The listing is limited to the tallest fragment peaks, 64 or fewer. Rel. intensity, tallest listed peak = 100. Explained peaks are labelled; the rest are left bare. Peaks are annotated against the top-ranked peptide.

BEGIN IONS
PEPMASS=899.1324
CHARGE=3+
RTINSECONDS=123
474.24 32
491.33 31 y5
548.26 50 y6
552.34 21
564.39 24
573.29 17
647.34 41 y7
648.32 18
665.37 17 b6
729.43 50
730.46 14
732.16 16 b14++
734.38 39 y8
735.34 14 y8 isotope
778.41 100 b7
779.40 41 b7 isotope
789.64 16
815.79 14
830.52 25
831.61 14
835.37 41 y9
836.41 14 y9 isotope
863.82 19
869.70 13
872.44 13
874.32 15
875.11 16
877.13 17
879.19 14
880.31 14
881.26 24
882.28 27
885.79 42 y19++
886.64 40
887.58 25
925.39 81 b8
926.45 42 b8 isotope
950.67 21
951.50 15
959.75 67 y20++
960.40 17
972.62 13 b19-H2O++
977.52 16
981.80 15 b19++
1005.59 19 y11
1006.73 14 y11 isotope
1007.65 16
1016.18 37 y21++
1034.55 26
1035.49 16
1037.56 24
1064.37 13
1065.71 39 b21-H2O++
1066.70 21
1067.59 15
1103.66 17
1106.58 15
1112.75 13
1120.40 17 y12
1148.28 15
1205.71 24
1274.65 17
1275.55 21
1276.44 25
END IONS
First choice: (pyro)-QISPQQLFPGAQAIIDGLTSVGGDTAK (fairly confident, 90%)
Formula: C119H191N31O40 | Calculated monoisotopic mass: 2694.3865 Da | Explained intensity: 49% | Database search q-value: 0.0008 | Neutral mass: 2694.375 Da | Order taken from the database: Q1-Q6, P9-I14, G17-L18, G23-K27

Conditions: Cleaved with trypsin. Acquired on LTQ Orbitrap Velos. Low-resolution MS/MS; allow 0.5 m/z on fragment masses.